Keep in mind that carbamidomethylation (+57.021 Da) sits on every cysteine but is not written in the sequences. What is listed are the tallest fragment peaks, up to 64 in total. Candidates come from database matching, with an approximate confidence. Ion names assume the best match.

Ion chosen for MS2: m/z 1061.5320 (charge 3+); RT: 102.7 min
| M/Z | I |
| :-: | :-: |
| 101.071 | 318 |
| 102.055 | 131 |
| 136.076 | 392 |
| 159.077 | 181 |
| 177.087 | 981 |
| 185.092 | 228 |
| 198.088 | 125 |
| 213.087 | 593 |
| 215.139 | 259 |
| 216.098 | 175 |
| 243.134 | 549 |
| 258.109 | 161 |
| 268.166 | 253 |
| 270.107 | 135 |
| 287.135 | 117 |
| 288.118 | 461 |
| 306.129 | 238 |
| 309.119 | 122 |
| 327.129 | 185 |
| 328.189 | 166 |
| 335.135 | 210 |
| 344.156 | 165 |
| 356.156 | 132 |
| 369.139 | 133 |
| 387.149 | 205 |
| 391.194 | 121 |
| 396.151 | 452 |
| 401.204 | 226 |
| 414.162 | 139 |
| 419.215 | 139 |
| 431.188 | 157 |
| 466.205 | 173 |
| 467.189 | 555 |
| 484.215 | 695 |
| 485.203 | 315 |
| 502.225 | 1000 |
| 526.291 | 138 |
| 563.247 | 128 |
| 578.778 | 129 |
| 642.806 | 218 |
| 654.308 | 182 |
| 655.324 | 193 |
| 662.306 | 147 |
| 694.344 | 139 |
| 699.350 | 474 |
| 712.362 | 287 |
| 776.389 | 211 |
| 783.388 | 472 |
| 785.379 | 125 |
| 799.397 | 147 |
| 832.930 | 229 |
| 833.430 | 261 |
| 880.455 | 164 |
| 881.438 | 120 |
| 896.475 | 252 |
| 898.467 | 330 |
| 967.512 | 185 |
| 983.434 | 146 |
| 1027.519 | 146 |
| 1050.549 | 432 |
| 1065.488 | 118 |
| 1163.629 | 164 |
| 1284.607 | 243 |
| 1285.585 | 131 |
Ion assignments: 177.09 (y2), 306.13 (y3), 419.22 (y4), 216.10 (b2), 344.16 (b3), 431.19 (b4), 502.23 (b5), 712.36 (b7), 799.40 (b8), 898.47 (b9), 1284.61 (b12), 159.08 (y2-H2O), 288.12 (y3-H2O), 401.20 (y4-H2O), 198.09 (b2-H2O), 327.13 (b3-NH3), 414.16 (b4-NH3), 484.22 (b5-H2O), 485.20 (b5-NH3), 880.46 (b9-H2O), 881.44 (b9-NH3), 101.07 (a1), 215.14 (TI internal), 243.13 (LE internal), 258.11 (EQ internal), 287.14 (QSA internal), 328.19 (LDV internal), 335.14 (NGY internal), 369.14 (EEQ-H2O internal), 387.15 (EEQ internal), 526.29 (PLSVE internal), 102.06 (imm(E)), 136.08 (imm(Y))
Assignment: QSQSAPLSVEEQIATIYTGVNGYLDVLETG, probability 90%
PTMs: none
Matched intensity: 56%
Cleavages seen: 11 of 29
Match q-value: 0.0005
Observed mass: 3181.574 Da

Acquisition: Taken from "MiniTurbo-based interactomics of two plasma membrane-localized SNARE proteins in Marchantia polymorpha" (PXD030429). The sample derives from Marchantia polymorpha. Streptavidin or Myc-Trap pulldown, on-bead trypsin digestion, stage-tip desalting; nanoLC C18 (EASY-nLC) coupled to Q Exactive (Plus), DDA Top10/Top15 HCD. Peptides were produced with trypsin as the protease. Fragmentation: HCD; instrument: Q Exactive.